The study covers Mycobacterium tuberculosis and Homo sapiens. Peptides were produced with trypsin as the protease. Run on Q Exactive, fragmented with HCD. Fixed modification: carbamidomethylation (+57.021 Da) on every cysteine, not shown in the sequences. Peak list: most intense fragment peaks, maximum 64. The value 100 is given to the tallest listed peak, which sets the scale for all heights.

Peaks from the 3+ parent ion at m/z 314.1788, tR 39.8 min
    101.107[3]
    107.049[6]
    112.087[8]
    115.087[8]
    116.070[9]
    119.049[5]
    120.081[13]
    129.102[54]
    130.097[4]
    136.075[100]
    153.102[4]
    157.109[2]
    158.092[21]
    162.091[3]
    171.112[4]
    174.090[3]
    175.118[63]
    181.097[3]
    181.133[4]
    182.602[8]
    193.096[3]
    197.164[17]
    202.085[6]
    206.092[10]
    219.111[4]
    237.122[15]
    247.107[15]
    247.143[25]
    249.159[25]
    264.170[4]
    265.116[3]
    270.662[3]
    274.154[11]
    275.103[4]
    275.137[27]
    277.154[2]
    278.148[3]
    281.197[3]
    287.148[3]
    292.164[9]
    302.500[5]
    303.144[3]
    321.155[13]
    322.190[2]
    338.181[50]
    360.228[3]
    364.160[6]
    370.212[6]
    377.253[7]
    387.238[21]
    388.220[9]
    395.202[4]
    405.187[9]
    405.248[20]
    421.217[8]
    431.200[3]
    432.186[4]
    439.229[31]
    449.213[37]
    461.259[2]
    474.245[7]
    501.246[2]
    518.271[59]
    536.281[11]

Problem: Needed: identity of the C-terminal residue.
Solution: Arginine, R.

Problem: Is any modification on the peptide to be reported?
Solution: Modifications to report: none.

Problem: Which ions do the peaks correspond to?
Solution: {"y1": 175.118, "y2": 338.181, "y3": 439.229, "y4": 536.281, "b2": 292.164, "b3": 405.248, "y1-H2O": 157.109, "y1-NH3": 158.092, "y2-NH3": 321.155, "y3-H2O": 421.217, "y4-H2O": 518.271, "b2-H2O": 274.154, "b2-NH3": 275.137, "b3-H2O": 387.238, "b3-NH3": 388.220, "a1": 101.107, "a2": 264.170, "a3": 377.253, "internal TY-CO": 237.122, "internal TY-H2O": 247.107, "internal YL-CO": 249.159, "internal TY": 265.116, "internal YL": 277.154, "immonium R-NH3": 112.087, "immonium Y": 136.075}

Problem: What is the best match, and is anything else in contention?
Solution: {"KYLPTYR": "confident, 99%"}

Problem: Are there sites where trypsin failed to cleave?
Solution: It contains 1, located after K1.

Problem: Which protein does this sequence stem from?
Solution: Myeloperoxidase (MPO, P05164, Homo sapiens), residues 474 to 480.

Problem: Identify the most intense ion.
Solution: m/z 136.075 is identified as immonium Y, representing the immonium ion of tyrosine.